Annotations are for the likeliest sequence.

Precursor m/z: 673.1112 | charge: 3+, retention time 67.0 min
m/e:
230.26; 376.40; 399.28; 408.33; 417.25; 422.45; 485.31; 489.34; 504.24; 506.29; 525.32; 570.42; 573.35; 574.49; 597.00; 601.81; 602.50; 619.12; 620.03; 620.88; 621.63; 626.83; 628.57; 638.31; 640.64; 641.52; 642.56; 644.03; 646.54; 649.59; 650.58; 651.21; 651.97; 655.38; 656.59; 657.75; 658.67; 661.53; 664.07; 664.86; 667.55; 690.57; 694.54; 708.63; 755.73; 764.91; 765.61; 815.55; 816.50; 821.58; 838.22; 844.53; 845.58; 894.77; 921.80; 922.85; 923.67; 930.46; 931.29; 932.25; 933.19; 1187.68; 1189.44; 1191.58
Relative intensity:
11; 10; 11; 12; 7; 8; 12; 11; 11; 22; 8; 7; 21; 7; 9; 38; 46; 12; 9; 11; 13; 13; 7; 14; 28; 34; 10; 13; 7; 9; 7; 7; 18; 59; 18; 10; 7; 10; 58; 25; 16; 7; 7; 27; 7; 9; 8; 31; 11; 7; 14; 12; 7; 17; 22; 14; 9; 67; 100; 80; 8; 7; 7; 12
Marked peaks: 376.40 -> y1 | 489.34 -> y2 | 602.50 -> y3 | 601.81 -> y6^2+ | 838.22 -> y8^2+ | 815.55 -> b3 | 408.33 -> b3^2+ | 644.03 -> b5^2+ | 708.63 -> b6^2+ | 764.91 -> b7^2+ | 821.58 -> b8^2+ | 816.50 -> b3 iso1
Match: [TMT6plex]-IK[TMT6plex]DK[TMT6plex]NEILK[TMT6plex]
Confidence: high
Competing matches: -
Formula: C81[13C]16H169N17[15N]4O23 | Precursor error: -0.0 ppm | Intensity explained: 20% | From protein: Uveal autoantigen with coiled-coil domains and ankyrin repeats (UACA, Q9BZF9) | Residues: 900-908 | Organism: Homo sapiens

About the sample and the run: Sample species: Homo sapiens. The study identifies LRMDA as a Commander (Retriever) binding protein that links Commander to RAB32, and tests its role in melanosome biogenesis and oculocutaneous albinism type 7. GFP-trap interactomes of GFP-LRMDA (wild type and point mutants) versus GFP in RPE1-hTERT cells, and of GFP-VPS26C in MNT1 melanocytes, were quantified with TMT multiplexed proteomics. Sample details: material: GFP-trap pulldown from cultured cells; treatment: GFP-trap pull-down; method: TMT 10plex, high-pH fractionated, SPS-MS3, Proteome Discoverer result file. The protease used was trypsin. Fragmentation type: CID. Fragments were measured at unit resolution, so match them within 0.5 m/z.